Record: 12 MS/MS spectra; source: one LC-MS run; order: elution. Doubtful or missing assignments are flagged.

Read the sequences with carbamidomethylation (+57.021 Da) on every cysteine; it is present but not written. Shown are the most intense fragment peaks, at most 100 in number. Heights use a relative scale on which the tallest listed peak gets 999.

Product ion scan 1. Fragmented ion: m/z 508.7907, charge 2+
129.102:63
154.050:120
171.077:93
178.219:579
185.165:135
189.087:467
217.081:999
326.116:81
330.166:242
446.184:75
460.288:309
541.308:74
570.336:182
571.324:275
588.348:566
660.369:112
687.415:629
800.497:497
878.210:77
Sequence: SELVQK[+114.0429]AK [probable, 85%] / SELVQKAK[+114.0429] [outside chance, 10%]
The fragments leave the site open.
PTMs: a diglycine remnant of ubiquitin on K6; Bonds covered: 4 of 7; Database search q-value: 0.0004; Organism: Homo sapiens
Ion assignments, taking the likeliest candidate: 460.288 -> y3, 588.348 -> y4, 687.415 -> y5, 800.497 -> y6, 217.081 -> b2, 330.166 -> b3, 129.102 -> y1-H2O, 570.336 -> y4-H2O, 571.324 -> y4-NH3, 189.087 -> a2, 541.308 -> int VQK[+114.0429]A

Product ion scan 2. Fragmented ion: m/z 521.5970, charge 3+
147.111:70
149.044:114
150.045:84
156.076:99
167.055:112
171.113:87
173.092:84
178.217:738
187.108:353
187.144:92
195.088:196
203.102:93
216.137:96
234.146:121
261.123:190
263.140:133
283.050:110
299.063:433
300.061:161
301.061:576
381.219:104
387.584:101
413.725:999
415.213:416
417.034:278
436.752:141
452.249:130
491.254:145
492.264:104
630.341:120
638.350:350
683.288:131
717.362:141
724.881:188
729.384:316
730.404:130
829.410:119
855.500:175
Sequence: GHQCSLK[+114.0429]SVAFSK [probable, 90%]
PTMs: a diglycine remnant of ubiquitin on K7; Bonds covered: 7 of 12; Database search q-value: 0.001; Organism: Homo sapiens
Ion assignments: 147.111 -> y1, 234.146 -> y2, 381.219 -> y3, 452.249 -> y4, 638.350 -> y6, 195.088 -> b2, 683.288 -> b6, 216.137 -> y2-H2O

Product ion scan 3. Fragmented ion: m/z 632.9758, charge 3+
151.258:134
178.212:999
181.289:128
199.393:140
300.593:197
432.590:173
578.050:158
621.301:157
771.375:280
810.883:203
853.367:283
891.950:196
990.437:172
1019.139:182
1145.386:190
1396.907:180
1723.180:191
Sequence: NK[+114.0429]NISHVHTMDFSPR [uncertain, 60%]
Ion assignments: 621.301 -> y5, 990.437 -> y8, 891.950 -> y14^2

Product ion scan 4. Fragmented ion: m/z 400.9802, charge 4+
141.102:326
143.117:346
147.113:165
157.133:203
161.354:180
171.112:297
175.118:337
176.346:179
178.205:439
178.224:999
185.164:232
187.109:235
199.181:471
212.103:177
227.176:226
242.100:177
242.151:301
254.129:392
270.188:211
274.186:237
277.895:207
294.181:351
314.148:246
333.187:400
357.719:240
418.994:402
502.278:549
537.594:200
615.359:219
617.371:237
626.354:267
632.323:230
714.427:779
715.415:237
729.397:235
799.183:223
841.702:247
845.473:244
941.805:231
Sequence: K[+114.0429]MLKSGLNIAHFK [favoured, 70%] / KMLK[+114.0429]SGLNIAHFK [outside chance, 20%]
The fragments leave the site open.
Organism: Homo sapiens
Ion assignments, taking the likeliest candidate: 147.113 -> y1, 294.181 -> y2, 502.278 -> y4, 729.397 -> y6, 615.359 -> b4

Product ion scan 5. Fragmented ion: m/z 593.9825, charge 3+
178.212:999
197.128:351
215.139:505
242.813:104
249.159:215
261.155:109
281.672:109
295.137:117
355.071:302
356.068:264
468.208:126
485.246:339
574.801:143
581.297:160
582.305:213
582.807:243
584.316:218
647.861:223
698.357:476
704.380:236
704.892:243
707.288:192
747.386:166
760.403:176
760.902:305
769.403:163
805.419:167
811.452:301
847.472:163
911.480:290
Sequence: ELENLQK[+114.0429]LNVSHNK [secure, 99%]
PTMs: a diglycine remnant of ubiquitin on K7; Bonds covered: 8 of 13; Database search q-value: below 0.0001; Organism: Homo sapiens
Ion assignments: 261.155 -> y2, 485.246 -> y4, 584.316 -> y5, 698.357 -> y6, 811.452 -> y7, 647.861 -> y10^2, 704.892 -> y11^2, 769.403 -> y12^2, 760.403 -> b12^2, 582.807 -> y9-NH3^2, 760.902 -> y12-NH3^2, 468.208 -> b4-H2O, 581.297 -> b5-H2O, 215.139 -> a2

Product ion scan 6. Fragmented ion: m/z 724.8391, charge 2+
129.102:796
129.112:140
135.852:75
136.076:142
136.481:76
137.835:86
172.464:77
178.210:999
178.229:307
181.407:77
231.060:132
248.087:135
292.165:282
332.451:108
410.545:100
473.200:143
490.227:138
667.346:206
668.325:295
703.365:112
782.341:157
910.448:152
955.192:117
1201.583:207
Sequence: YKFEVYEK[+114.0429]ND [probable, 90%]
PTMs: a diglycine remnant of ubiquitin on K8; Bonds covered: 4 of 9; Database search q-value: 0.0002; Organism: Homo sapiens
Ion assignments: 248.087 -> y2, 490.227 -> y3, 292.165 -> b2, 667.346 -> b5, 1201.583 -> b8, 231.060 -> y2-NH3, 473.200 -> y3-NH3, 136.076 -> imm(Y)

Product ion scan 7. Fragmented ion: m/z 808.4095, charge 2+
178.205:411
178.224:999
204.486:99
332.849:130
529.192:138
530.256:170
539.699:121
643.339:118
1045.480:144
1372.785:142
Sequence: TLNK[+114.0429]CEILPEER [probable, 90%]
PTMs: a diglycine remnant of ubiquitin on K4; Bonds covered: 3 of 11; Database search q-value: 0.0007; Organism: Homo sapiens
Ion assignments: 530.256 -> y4, 643.339 -> y5, 1045.480 -> y8

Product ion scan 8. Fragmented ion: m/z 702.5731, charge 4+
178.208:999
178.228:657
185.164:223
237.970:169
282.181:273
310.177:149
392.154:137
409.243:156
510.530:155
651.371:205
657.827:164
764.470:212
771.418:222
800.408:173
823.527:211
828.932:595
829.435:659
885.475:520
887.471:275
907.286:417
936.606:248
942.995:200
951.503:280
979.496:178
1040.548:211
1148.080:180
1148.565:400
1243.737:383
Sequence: LADCDCDGMLDEEEFALAK[+114.0429]HLIK [favoured, 65%] / LADCDCDGMLDEEEFALAKHLIK[+114.0429] [outside chance, 20%]
The fragments leave the site open.
Organism: Homo sapiens
Ion assignments, taking the likeliest candidate: 823.527 -> y6, 936.606 -> y7, 771.418 -> y12^2, 828.932 -> y13^2, 885.475 -> y14^2, 979.496 -> y16^2, 907.286 -> b8, 829.435 -> y13^2 iso1

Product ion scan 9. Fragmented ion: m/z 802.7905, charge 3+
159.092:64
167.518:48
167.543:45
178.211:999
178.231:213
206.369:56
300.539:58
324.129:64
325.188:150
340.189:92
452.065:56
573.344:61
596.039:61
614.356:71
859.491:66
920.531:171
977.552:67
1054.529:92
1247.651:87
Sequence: [+42.0106]-SLPLNPKPFLNGLTGK[+114.0429]PVMVK [outside chance, 30%] / [+42.0106]-SLPLNPK[+114.0429]PFLNGLTGKPVMVK [outside chance, 25%]
The fragments leave the site open.
Ion assignments, taking the likeliest candidate: 573.344 -> y5, 920.531 -> y16^2, 977.552 -> y17^2, 340.189 -> b3

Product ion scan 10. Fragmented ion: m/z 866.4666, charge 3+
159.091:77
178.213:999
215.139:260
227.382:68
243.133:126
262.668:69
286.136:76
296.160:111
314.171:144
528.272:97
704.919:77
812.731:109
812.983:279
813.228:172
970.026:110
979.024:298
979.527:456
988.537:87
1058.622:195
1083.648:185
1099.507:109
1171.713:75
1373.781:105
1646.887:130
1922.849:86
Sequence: EIAIDVPNVSWSDIGGLESIK[+114.0429]LK [probable, 85%] / EIAIDVPNVSWSDIGGLESIKLK[+114.0429] [outside chance, 5%]
The fragments leave the site open.
PTMs: a diglycine remnant of ubiquitin on K21; Bonds covered: 7 of 22; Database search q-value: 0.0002; Organism: Homo sapiens
Ion assignments, taking the likeliest candidate: 1058.622 -> y9, 1171.713 -> y10, 1373.781 -> y12, 1646.887 -> y14, 979.024 -> y17^2, 243.133 -> b2, 314.171 -> b3, 970.026 -> y17-H2O^2, 296.160 -> b3-H2O, 215.139 -> a2, 159.091 -> imm(W), 979.527 -> y17^2 iso1

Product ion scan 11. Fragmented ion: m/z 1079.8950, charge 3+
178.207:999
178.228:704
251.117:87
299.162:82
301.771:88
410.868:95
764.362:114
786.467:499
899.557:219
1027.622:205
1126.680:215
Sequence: AFSDPFVEAEK[+114.0429]SNLAYDIVQLPTGLTGIK [uncertain, 60%]
Ion assignments: 786.467 -> y8, 899.557 -> y9, 1027.622 -> y10, 1126.680 -> y11, 764.362 -> b7

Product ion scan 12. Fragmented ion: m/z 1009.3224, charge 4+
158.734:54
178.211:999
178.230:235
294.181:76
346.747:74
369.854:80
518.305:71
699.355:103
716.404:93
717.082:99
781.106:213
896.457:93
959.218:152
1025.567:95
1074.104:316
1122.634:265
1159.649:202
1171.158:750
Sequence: VK[+114.0429]QGFALSTLPPVQLPPPPPSPEILMQQFLGRPLVK [uncertain, 60%]
Ion assignments: 1025.567 -> y18^2, 1074.104 -> y19^2, 716.404 -> y19^3, 1122.634 -> y20^2, 1171.158 -> y21^2, 781.106 -> y21^3, 959.218 -> y26^3, 1159.649 -> b10, 294.181 -> int PPV

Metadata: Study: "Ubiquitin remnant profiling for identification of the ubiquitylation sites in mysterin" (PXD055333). The biological material was derived from Homo sapiens. Recorded for this sample: strain: HEK293T; material: cells; genotype: mysterin wild type overexpression; extract: K-ε-GG ubiquitin remnant peptide enrichment. Protease: trypsin. For these measurements the instrument was Orbitrap Fusion Lumos and fragmentation was done by HCD.